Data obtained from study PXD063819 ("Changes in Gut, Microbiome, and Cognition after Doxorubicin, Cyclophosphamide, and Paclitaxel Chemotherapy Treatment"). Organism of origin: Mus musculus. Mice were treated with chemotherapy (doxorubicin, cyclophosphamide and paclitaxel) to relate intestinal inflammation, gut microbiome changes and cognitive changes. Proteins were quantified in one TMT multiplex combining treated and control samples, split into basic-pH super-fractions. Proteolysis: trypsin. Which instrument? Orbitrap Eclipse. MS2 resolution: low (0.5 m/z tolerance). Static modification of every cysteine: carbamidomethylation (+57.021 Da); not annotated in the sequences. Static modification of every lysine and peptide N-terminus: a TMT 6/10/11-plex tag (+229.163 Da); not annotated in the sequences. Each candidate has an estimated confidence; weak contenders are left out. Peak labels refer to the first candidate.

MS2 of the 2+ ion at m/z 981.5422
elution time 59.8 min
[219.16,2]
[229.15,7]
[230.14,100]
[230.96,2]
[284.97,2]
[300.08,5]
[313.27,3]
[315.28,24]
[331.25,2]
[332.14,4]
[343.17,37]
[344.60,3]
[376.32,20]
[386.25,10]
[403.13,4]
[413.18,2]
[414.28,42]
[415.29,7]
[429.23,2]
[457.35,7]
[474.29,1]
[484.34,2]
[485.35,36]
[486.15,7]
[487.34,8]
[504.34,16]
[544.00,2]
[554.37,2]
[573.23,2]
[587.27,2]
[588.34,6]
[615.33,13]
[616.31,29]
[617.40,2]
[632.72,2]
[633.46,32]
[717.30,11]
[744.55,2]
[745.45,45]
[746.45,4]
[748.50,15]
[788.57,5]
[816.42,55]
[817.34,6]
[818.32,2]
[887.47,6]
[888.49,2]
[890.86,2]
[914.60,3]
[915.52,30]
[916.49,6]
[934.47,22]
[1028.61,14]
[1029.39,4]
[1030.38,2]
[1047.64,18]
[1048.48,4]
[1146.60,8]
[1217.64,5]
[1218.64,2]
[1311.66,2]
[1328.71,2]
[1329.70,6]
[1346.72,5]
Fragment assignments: 376.32 = y1 +K | 504.34 = y2 +Q | 633.46 = y3 +E | 748.50 = y4 +D | 934.47 = y5 +W | 1047.64 = y6 +L | 1146.60 = y7 +V | 1217.64 = y8 +A | 1346.72 = y9 +E | 343.17 = b1 +L | 414.28 = b2 +A | 485.35 = b3 +A | 745.45 = b5 +ME | 816.42 = b6 +A | 915.52 = b7 +V | 1028.61 = b8 +L | 487.34 = y2-NH3 | 615.33 = y3-H2O | 1328.71 = y9-H2O | 1311.66 = b10-H2O | 315.28 = a1 | 386.25 = a2 | 457.35 = a3 | 588.34 = a4 | 717.30 = a5 | 887.47 = a7 | 616.31 = b4 or y3-NH3 | 415.29 = b2 isotope | 486.15 = b3 isotope | 746.45 = b5 isotope | 817.34 = b6 isotope | 1048.48 = y6 isotope | 1218.64 = y8 isotope
ID: LAAMEAVLWDEQK
Assignment confidence: 99%
Modifications: only the fixed ones | Molecular formula: C83[13C]8H146N18[15N]2O25S | Error: +0.0 ppm | Matched intensity: 74% | From protein: Trehalase (Treh, Q9JLT2) | Location: 381-393 | Protein's organism: Mus musculus | Neutral mass: 1961.070 Da | Order not shown by the fragments: none